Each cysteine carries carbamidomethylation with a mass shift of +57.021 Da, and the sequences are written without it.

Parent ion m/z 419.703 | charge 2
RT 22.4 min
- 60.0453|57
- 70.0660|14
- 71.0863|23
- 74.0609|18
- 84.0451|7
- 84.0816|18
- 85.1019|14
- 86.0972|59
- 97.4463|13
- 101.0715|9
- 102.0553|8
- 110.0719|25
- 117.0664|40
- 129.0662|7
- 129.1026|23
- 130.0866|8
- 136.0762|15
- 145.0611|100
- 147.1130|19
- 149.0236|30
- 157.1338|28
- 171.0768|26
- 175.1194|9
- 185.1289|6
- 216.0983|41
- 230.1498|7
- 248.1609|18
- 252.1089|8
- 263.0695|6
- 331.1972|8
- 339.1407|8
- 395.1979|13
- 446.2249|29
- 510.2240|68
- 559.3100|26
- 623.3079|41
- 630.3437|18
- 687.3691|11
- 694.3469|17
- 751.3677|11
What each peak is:
147.1130 y1
248.1609 y2
395.1979 y3
510.2240 y4
623.3079 y5
694.3469 y6
751.3677 y7
145.0611 b2
216.0983 b3
129.1026 y1-H2O
130.0866 y1-NH3
230.1498 y2-H2O
331.1972 y3-CH4SO
446.2249 y4-CH4SO
559.3100 y5-CH4SO
630.3437 y6-CH4SO
687.3691 y7-CH4SO
60.0453 a1
117.0664 a2
101.0715 internal GA-CO
129.0662 internal GA
157.1338 internal AI-CO
185.1289 internal AI
263.0695 internal DM[Oxidation]
74.0609 immonium T
84.0816 immonium K-NH3
86.0972 immonium L/I
Leading candidate: SGAIDM[Oxidation]TK (confidence 99%)
Modified residues: oxidation on M6; Elemental formula: C33H59N9O14S; Monoisotopic mass: 837.3902 Da; Matched intensity: 78%; Bond coverage: 7 of 7; Protein: Ankyrin-2 (Ank2, Q8C8R3); Observed mass: 837.391 Da

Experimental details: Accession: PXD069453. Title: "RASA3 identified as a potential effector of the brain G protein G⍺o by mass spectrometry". Source species: Mus musculus. Recorded for this sample: material: whole brain lysate immunoprecipitate; treatment: control IgG IP; extract: gel plug in-gel tryptic digest. Enzyme: trypsin. Measured on Q Exactive Plus (HCD).